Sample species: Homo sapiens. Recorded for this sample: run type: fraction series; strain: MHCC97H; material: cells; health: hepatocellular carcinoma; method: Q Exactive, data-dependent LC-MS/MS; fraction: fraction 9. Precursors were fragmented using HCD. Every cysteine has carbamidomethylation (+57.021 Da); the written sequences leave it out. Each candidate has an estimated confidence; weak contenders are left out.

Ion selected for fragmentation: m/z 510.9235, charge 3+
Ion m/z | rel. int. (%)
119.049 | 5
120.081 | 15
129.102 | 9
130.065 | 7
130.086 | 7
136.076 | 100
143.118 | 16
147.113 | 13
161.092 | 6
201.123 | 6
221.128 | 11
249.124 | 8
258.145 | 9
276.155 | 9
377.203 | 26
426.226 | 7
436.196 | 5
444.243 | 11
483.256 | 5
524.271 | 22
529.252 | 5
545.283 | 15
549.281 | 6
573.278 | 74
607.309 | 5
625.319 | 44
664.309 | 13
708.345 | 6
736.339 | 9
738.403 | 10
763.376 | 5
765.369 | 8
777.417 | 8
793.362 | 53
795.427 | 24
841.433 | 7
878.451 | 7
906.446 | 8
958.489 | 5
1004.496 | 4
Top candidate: RWTEYGLTFTEK (confidence 0.99)
Matched intensity: 84%; Bonds covered: 8 of 11; Protein match: Non-selective voltage-gated ion channel VDAC1 (VDAC1, P21796); Residues: 63-74; Observed mass: 1529.749 Da
Marked peaks:
- y1 +K, 147.113
- y2 +E, 276.155
- y3 +T, 377.203
- y4 +F, 524.271
- y5 +T, 625.319
- y6 +L, 738.403
- y7 +G, 795.427
- y8 +Y, 958.489
- b4, 573.278
- b5 +Y, 736.339
- b6 +G, 793.362
- b7 +L, 906.446
- y1-H2O, 129.102
- y1-NH3, 130.086
- y2-H2O, 258.145
- y5-H2O, 607.309
- y7-H2O, 777.417
- b3-H2O, 426.226
- a4, 545.283
- a5, 708.345
- a6, 765.369
- a7, 878.451
- internal TF-CO, 221.128
- internal TF, 249.124
- immonium F, 120.081
- immonium Y, 136.076